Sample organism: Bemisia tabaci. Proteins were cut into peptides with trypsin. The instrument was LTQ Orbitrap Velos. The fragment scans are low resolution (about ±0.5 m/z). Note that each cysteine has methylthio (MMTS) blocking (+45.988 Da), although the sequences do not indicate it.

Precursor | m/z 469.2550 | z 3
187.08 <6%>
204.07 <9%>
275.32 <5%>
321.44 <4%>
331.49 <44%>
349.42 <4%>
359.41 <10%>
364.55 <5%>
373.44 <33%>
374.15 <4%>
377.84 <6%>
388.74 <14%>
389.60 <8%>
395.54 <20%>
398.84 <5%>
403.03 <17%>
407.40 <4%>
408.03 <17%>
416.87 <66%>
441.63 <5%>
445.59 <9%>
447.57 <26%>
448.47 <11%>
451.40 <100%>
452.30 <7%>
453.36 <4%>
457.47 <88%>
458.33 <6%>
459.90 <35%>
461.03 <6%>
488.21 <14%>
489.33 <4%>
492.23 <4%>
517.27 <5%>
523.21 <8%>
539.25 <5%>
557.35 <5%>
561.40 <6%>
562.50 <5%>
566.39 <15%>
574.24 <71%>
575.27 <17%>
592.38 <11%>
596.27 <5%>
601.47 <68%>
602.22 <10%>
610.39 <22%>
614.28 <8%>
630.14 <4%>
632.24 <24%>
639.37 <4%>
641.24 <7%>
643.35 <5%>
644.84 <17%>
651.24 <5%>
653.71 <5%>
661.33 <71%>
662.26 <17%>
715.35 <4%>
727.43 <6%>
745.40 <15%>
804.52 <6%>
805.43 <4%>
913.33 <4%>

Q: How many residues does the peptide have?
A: The peptide is 15 residues long.

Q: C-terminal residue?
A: Lysine, i.e. K.

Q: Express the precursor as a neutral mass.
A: 1404.743 Da; that is (m/z − 1.00728) times 3.

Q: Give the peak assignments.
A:
204.07 y2
517.27 y5
574.24 y6
661.33 y7
331.49 y7(2+)
459.90 y10(2+)
610.39 y13(2+)
488.21 b5
632.24 b7
745.40 b8
373.44 b8(2+)
416.87 b9(2+)
445.59 b10(2+)
566.39 b12(2+)
643.35 y7-H2O
644.84 y14-H2O(2+)
614.28 b7-H2O
601.47 y13-H2O(2+) or b13(2+)
489.33 b5+i
662.26 y7+i

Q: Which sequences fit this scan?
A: VSSTLSGLSGELAGK, 0.99

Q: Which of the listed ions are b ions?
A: b5, b7, b8, b9, b10 and b12.

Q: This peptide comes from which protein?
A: arginine kinase (BEMITA_LOCUS9986, A0A9P0CE32), residues 352 to 366 (not unique: other genes encoding it, 1).

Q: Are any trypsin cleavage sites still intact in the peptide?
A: It has none.

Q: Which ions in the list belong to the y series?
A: y2, y5, y6, y7, y10 and y13.